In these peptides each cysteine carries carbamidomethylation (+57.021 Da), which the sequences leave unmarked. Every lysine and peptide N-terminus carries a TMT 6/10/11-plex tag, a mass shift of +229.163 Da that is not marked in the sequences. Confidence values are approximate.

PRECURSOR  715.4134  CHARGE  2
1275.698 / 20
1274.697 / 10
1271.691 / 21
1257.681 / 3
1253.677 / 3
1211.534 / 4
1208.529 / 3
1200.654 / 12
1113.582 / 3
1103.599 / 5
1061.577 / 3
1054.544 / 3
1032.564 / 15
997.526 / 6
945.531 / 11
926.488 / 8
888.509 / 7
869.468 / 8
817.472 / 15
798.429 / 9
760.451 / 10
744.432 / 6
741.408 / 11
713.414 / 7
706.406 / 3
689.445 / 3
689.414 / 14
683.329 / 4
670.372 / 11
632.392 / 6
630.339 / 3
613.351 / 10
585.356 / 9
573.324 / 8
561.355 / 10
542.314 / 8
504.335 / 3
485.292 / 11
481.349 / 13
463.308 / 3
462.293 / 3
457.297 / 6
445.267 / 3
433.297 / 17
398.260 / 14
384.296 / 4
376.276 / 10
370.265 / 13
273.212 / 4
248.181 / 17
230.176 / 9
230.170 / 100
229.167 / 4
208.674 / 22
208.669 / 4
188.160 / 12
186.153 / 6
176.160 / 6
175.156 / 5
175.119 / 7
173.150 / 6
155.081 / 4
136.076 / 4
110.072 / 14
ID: PASGAGAGAGAGK
Certainty: 99%
Modified residues: only the fixed ones
Elemental formula: C55[13C]8H106N16[15N]2O19
Calculated monoisotopic mass: 1428.8091 Da
Mass error: +2.2 ppm
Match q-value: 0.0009
Protein's organism: Homo sapiens
Measured neutral mass: 1428.812 Da
Explained peaks: tag ion at 230.17, a2+ at 370.27, y1+ at 376.28, b2+ at 398.26, y2+ at 433.30, a3+ at 457.30, b3+ at 485.29, y3+ at 504.34, b4+ at 542.31, y4+ at 561.36, a5+ at 585.36, b5+ at 613.35, y5+ at 632.39, b6+ at 670.37, y6+ at 689.41, p-H2O++ at 706.41, a7+ at 713.41, b7+ at 741.41, y7+ at 760.45, b8+ at 798.43, y8+ at 817.47, b9+ at 869.47, y9+ at 888.51, b10+ at 926.49, y10+ at 945.53, b11+ at 997.53, y11+ at 1032.56, b12+ at 1054.54, y12+ at 1103.60

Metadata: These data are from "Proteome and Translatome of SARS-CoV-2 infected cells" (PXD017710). In terms of species, the sample is from Homo sapiens. Sample conditions: run type: fraction series; material: cells; fraction: 5. Proteolysis: trypsin. Peptides were fragmented with HCD and the spectra were recorded on Q Exactive HF.